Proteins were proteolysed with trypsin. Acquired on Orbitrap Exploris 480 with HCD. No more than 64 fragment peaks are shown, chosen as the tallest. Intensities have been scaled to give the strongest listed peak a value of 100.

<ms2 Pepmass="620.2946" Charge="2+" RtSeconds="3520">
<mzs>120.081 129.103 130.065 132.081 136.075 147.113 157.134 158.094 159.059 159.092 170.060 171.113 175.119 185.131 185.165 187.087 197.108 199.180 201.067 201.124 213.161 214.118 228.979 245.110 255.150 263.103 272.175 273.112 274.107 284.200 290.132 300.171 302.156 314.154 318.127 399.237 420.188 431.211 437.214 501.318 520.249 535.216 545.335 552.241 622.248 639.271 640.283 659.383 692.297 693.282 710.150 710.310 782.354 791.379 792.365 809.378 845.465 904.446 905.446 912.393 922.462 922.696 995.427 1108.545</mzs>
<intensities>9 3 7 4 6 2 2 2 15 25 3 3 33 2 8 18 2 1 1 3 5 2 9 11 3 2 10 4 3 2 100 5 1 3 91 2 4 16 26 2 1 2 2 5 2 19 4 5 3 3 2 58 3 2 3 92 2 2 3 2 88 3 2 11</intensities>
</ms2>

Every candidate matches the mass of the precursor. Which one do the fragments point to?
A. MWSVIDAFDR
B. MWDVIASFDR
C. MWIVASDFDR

C, which is MWIVASDFDR.

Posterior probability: 0.99
Peak labels:
mz,ion
120.081,imm(F)
158.094,y1-NH3
159.092,imm(W)
171.113,int. VA
175.119,y1
185.165,int. IV-CO
213.161,int. IV
263.103,int. DF
272.175,int. WI-CO
290.132,a2
300.171,int. WI
318.127,b2
399.237,int. WIV
420.188,y3-NH3
431.211,b3
437.214,y3
535.216,y4-NH3
552.241,y4
622.248,y5-NH3
639.271,y5
692.297,y6-H2O
693.282,y6-NH3
710.310,y6
809.378,y7
904.446,y8-H2O
922.462,y8
1108.545,y9
Apparently also in the isolation window: TRFDFDETWGTVINR (3+, m/z 619.63): y4 501.318, b4 520.249, y6 659.383, y7 845.465